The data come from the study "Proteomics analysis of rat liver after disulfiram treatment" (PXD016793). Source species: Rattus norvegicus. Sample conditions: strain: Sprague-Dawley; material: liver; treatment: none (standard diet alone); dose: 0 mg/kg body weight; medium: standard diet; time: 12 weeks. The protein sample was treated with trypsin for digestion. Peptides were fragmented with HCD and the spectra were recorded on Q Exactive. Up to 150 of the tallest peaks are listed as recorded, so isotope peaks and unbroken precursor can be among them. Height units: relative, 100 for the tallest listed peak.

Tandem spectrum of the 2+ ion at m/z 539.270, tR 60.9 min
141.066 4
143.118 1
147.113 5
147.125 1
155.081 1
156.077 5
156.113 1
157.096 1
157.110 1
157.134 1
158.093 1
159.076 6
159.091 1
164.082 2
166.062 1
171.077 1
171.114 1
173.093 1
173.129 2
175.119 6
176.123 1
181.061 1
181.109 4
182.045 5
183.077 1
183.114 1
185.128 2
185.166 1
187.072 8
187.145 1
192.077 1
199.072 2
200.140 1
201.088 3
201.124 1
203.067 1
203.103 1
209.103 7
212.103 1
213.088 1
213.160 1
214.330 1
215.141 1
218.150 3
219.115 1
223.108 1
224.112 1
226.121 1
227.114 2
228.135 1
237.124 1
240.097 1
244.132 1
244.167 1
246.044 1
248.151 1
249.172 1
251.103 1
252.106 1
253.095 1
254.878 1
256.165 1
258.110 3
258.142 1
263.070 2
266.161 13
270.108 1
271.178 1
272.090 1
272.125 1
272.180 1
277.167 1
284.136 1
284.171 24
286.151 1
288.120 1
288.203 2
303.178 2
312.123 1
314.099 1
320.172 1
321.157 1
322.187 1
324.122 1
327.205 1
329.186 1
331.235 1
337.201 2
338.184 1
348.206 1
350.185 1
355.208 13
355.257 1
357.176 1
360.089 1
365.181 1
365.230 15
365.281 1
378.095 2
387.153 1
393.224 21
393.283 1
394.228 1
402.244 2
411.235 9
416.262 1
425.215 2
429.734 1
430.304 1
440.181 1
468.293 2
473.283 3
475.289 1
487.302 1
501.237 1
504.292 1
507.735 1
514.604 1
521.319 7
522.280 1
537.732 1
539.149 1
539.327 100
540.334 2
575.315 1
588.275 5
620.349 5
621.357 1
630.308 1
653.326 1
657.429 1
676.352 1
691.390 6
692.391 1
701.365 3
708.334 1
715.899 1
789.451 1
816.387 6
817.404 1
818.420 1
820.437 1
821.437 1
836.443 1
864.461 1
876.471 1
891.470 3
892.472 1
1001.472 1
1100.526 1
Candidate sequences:
1. GEAEAFAVGAR	high, 99%
Formula: C46H72N14O16
Explained intensity: 13%
Bond coverage: 8 of 10
Species: Rattus norvegicus
Fragment assignments: 157.110 [y1-H2O]; 158.093 [y1-NH3]; 159.076 [a2]; 175.119 [y1]; 176.123 [y1 isotope]; 187.072 [b2]; 240.097 [b3-H2O]; 258.110 [b3]; 286.151 [y3-NH3]; 303.178 [y3]; 387.153 [b4]; 402.244 [y4]; 440.181 [b5-H2O]; 473.283 [y5]; 620.349 [y6]; 621.357 [y6 isotope]; 691.390 [y7]; 692.391 [y7 isotope]; 820.437 [y8]; 821.437 [y8 isotope]; 891.470 [y9]; 892.472 [y9 isotope]
Probably mixed in: DM(ox)DLYSYR [z=2] - 263.070 [b2]; 338.184 [y2]; 378.095 [b3]; 425.215 [y3]; 588.275 [y4]; 701.365 [y5]; 816.387 [y6]